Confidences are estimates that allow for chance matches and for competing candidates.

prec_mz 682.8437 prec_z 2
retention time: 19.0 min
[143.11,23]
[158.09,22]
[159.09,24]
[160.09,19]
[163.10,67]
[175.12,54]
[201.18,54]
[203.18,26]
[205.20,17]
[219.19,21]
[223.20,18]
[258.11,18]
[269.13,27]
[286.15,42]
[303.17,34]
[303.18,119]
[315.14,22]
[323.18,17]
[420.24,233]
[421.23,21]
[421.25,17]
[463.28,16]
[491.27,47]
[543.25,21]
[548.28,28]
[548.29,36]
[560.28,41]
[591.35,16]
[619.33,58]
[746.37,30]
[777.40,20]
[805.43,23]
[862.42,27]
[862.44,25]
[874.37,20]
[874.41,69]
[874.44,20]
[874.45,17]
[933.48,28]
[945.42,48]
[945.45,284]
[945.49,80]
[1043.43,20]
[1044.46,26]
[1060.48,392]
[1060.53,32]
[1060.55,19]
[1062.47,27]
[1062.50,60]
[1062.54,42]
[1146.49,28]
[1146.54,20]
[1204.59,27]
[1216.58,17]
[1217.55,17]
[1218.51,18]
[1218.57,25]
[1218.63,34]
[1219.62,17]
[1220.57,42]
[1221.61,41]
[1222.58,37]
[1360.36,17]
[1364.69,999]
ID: (itraq8)-DAGAWGAEQR
How sure: very strong, 99%
Mods: an iTRAQ 8-plex tag on the N-terminus | Molecular formula: C51[13C]7H89N18[15N]O19 | Calculated mass: 1363.6787 Da | Error: -4.3 ppm | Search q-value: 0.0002
Interpreted peaks:
175.12	y1
303.18	y2
560.28	y5
746.37	y6
874.41	y8
945.45	y9
420.24	b1
491.27	b2
548.29	b3
619.33	b4
862.44	b6
933.48	b7
1062.50	b8
158.09	y1-NH3
286.15	y2-NH3
543.25	y5-NH3
463.28	a2
1364.69	p
258.11	GAE internal
159.09	Imm-W

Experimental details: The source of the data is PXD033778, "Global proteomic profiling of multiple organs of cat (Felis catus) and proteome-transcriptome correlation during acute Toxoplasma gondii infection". Species sampled: Felis catus. Recorded for this sample: time: 7 days post-infection. Protease for the digest: trypsin. Recorded on TripleTOF 5600.